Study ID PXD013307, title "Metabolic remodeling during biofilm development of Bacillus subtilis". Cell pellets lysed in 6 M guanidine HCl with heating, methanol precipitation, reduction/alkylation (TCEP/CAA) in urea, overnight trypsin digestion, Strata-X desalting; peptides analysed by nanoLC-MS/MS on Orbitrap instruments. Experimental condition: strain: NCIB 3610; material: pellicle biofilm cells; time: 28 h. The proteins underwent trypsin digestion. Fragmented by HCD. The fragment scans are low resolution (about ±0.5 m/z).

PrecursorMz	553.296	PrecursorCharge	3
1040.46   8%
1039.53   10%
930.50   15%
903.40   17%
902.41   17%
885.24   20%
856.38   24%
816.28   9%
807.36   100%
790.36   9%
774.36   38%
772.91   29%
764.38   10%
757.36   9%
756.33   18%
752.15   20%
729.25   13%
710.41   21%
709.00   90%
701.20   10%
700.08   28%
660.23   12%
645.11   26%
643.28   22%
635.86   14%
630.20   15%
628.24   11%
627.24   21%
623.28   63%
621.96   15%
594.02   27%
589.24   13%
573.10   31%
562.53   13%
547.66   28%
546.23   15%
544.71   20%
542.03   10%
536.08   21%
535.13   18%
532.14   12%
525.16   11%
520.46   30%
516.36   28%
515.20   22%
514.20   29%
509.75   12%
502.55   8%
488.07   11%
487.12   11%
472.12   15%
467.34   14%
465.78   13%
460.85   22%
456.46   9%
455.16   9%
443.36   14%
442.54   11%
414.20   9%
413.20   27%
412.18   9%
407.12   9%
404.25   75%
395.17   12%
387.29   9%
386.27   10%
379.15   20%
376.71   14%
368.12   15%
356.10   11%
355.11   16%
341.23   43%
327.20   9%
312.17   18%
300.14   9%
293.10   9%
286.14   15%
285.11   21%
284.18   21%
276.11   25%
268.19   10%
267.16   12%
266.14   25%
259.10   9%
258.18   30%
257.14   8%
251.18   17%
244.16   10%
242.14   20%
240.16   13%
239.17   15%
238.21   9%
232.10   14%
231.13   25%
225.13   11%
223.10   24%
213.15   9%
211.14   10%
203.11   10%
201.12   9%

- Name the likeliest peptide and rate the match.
  LKTEFHQFITHEK (prob. 0.99)

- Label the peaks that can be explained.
  y2+ = 276.11; y3+ = 413.20; y4+ = 514.20; y5+ = 627.24; y6+ = 774.36; y7+ = 902.41; y8+ = 1039.53; y8++ = 520.46; y9++ = 594.02; y11++ = 709.00; y12++ = 772.91; b2+ = 242.14; b4+ = 472.12; b8++ = 516.36; b9++ = 573.10; b10++ = 623.28; b6+ or b12++ = 756.33; y3+ M+1 = 414.20; y5+ M+1 = 628.24; y8+ M+1 = 1040.46

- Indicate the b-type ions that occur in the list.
  b2, b4, b8, b9 and b10.

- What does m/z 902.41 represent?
  The peak at m/z 902.41 is assigned to y7+, which represents the last 7 residues (QFITHEK), charge 1+.

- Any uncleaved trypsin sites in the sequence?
  The sequence shows 1: after K2.